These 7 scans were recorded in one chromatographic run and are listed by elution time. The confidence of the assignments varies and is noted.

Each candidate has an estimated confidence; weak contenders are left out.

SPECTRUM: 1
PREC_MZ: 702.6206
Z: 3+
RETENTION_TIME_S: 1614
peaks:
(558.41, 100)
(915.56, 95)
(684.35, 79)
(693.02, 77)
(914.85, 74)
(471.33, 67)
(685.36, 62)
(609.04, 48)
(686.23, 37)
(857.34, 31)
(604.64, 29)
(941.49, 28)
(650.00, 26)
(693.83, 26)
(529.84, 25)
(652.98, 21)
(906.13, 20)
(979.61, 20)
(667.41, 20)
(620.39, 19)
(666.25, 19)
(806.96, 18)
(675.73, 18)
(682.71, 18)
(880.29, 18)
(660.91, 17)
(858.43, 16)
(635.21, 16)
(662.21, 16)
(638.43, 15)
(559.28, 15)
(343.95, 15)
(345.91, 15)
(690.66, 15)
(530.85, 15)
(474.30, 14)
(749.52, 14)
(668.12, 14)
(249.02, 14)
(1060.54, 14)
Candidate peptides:
- FEDTDNNDNVPDESHSNR via the M+1 peak (probable)
Modified residues: none
Elemental formula: C83H121N27O38
Intensity explained: 23%
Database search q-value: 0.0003
Fragment matches: 914.85 = y16^2+, 471.33 = y8^2+, 857.34 = y15^2+, 941.49 = y8, 979.61 = y17^2+, 806.96 = y14^2+, 635.21 = y11^2+, 749.52 = y13^2+, 249.02 = a2

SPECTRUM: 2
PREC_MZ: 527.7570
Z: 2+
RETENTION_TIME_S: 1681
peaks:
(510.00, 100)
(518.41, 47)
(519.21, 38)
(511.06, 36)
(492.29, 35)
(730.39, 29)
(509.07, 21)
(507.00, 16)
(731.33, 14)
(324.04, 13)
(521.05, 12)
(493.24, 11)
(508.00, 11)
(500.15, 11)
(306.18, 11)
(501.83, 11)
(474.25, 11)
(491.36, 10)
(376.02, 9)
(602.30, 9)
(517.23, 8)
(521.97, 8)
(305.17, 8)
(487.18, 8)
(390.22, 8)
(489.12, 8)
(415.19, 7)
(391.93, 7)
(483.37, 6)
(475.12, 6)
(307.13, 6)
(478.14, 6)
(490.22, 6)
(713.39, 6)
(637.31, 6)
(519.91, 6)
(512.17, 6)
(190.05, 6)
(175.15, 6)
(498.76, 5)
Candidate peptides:
- YC[Carbamidomethyl]QLVDGAK via the M+1 peak (confident)
Modified residues: carbamidomethylation on C2
Elemental formula: C45H72N12O15S
Intensity explained: 25%
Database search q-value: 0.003
Fragment matches: 518.41 = precursor-H2O^2+, 730.39 = y7, 731.33 = y7 isotope, 324.04 = b2, 306.18 = b2-H2O, 602.30 = y6, 390.22 = y4, 489.12 = y5, 713.39 = y7-NH3

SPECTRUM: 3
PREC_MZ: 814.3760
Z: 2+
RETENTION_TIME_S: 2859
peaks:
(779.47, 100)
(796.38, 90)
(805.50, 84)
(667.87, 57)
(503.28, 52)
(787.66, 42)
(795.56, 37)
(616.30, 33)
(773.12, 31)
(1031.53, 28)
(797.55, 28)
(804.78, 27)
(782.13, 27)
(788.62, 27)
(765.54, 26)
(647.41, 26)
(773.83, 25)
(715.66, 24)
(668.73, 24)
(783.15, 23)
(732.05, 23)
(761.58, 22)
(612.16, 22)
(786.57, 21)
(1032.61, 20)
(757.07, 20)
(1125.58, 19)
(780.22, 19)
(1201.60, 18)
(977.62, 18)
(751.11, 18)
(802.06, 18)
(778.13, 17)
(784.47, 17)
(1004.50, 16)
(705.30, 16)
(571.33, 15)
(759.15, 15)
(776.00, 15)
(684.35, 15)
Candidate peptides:
- YETGGDC[Carbamidomethyl]EVITNLR via the M+1 peak (confident)
Modified residues: carbamidomethylation on C7
Elemental formula: C67H107N19O26S
Intensity explained: 18%
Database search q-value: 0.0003
Fragment matches: 667.87 = y12^2+, 503.28 = y4, 616.30 = y5, 804.78 = precursor-H2O^2+, 715.66 = y6, 1004.50 = y8

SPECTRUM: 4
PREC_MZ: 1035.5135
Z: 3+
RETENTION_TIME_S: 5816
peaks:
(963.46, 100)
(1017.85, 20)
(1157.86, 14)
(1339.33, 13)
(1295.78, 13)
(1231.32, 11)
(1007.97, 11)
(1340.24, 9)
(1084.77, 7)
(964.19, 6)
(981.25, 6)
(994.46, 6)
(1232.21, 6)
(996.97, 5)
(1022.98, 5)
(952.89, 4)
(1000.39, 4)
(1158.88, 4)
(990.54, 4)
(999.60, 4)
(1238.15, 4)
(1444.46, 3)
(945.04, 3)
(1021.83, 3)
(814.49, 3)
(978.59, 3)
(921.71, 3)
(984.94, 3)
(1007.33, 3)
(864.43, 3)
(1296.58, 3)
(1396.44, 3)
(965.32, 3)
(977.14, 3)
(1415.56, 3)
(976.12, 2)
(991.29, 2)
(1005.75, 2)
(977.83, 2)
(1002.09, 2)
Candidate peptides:
- DTPLSEFFNVQVVALNSYEEKEELFR via the M+1 peak (probable)
Modified residues: none
Elemental formula: C141H211N33O46
Intensity explained: 51%
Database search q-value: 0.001
Fragment matches: 963.46 = y24^3+, 1157.86 = y19^2+, 1339.33 = y22^2+, 1295.78 = y21^2+, 1231.32 = y20^2+, 1444.46 = y24^2+, 814.49 = y13^2+

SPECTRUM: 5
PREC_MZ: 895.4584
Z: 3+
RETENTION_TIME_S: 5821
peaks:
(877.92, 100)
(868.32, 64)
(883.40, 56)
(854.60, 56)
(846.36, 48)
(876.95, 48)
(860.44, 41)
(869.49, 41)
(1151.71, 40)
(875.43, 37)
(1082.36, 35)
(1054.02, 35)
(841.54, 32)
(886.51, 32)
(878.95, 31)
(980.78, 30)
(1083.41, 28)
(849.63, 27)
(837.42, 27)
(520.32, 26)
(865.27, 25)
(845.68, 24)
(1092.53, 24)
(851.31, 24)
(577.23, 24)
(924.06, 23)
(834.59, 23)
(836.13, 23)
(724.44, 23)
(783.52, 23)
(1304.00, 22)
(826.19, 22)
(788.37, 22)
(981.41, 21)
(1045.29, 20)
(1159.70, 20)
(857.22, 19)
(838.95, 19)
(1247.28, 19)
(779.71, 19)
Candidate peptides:
- DPAVPVISAPADLEEADGVLFGFPTR via the M+1 peak (possible)
Fragment matches: 846.36 = b17^2+, 1082.36 = b22^2+, 1054.02 = b21^2+, 980.78 = b20^2+, 837.42 = y7, 520.32 = y4, 577.23 = y5, 924.06 = b19^2+, 724.44 = y6, 788.37 = b16^2+, 1045.29 = b21-H2O^2+

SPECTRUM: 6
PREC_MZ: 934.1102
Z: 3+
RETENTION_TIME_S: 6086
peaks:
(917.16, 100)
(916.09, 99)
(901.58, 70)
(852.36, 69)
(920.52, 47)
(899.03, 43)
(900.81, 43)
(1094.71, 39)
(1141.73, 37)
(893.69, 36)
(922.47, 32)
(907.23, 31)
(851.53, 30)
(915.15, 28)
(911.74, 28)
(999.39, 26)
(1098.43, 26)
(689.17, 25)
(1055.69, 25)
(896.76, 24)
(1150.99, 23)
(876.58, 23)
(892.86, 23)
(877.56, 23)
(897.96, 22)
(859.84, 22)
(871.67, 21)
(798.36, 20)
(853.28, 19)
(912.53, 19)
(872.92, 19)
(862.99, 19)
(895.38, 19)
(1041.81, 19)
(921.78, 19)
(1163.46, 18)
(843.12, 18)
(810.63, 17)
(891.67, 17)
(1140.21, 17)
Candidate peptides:
- SLDALNSFISEMSNQYFYSVDIQK via the M+1 peak (possible)
Fragment matches: 852.36 = y7, 900.81 = b16^2+, 999.39 = y8, 689.17 = y6, 876.58 = y14^2+, 853.28 = y7 isotope

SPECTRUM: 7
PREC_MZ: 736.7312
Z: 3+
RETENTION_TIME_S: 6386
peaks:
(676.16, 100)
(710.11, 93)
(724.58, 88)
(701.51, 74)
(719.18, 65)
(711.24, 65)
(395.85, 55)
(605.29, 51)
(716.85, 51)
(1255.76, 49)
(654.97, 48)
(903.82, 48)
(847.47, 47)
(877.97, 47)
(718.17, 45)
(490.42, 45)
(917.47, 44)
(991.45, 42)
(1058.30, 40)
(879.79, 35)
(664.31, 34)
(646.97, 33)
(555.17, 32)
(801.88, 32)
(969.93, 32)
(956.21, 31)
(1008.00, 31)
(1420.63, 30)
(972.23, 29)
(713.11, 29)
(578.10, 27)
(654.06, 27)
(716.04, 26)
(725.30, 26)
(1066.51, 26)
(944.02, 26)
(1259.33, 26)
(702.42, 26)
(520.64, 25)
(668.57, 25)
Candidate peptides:
- LILLASLSDSLEYLADSVER via the M+1 peak (probable)
Modified residues: none
Elemental formula: C98H163N23O34
Intensity explained: 26%
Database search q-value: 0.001
Fragment matches: 710.11 = b13^2+, 724.58 = b7, 605.29 = y5, 1255.76 = b12, 877.97 = y16^2+, 490.42 = y4, 991.45 = y18^2+, 801.88 = b15^2+

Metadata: The protease here was trypsin. Fragmentation used: CID. Fragment masses are of low resolution, good to about 0.5 m/z.